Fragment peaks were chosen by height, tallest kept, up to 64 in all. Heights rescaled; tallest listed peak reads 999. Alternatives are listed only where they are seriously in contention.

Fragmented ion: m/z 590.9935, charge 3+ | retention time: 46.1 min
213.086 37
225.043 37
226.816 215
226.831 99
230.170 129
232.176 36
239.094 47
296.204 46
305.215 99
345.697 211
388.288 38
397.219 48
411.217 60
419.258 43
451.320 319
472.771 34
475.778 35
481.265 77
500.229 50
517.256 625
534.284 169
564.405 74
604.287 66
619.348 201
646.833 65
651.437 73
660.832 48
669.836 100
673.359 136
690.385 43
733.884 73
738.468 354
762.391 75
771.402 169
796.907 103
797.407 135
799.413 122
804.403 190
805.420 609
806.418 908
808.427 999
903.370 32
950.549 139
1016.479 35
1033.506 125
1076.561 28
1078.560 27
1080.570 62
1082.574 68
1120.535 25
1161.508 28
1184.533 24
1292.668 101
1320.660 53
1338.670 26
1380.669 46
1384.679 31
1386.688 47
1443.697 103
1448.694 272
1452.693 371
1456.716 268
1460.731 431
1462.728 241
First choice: (+304.21)-NDRMPDSSLK(+304.21), 0.99
Precursor error: -0.2 ppm
Explained intensity: 34%
Bonds covered: 8 of 9
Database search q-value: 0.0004
Measured neutral mass: 1769.959 Da
Order taken from the database: P5-D6
Fragment matches:
213.086 37 unassigned
225.043 37 unassigned
226.816 215 unassigned
226.831 99 unassigned
230.170 129 unassigned
232.176 36 unassigned
239.094 47 unassigned
296.204 46 unassigned
305.215 99 intact tag
345.697 211 b3^2
388.288 38 unassigned
397.219 48 unassigned
411.217 60 b4^2
419.258 43 b1
451.320 319 y1
472.771 34 unassigned
475.778 35 y6^2
481.265 77 unassigned
500.229 50 internal-DRMP
517.256 625 b6^2
534.284 169 b2
564.405 74 y2
604.287 66 b8^2
619.348 201 y8^2
646.833 65 unassigned
651.437 73 y3
660.832 48 b9^2
669.836 100 unassigned
673.359 136 b3-NH3
690.385 43 b3
733.884 73 unassigned
738.468 354 y4
762.391 75 unassigned
771.402 169 unassigned
796.907 103 unassigned
797.407 135 unassigned
799.413 122 unassigned
804.403 190 b4-NH3
805.420 609 unassigned
806.418 908 unassigned
808.427 999 unassigned
903.370 32 unassigned
950.549 139 y6
1016.479 35 b6-NH3
1033.506 125 b6
1076.561 28 unassigned
1078.560 27 unassigned
1080.570 62 unassigned
1082.574 68 unassigned
1120.535 25 b7
1161.508 28 unassigned
1184.533 24 unassigned
1292.668 101 a9
1320.660 53 b9
1338.670 26 unassigned
1380.669 46 unassigned
1384.679 31 unassigned
1386.688 47 unassigned
1443.697 103 unassigned
1448.694 272 unassigned
1452.693 371 unassigned
1456.716 268 unassigned
1460.731 431 unassigned
1462.728 241 unassigned

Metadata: The peptides come from proteins digested with trypsin. Run on Orbitrap Fusion Lumos.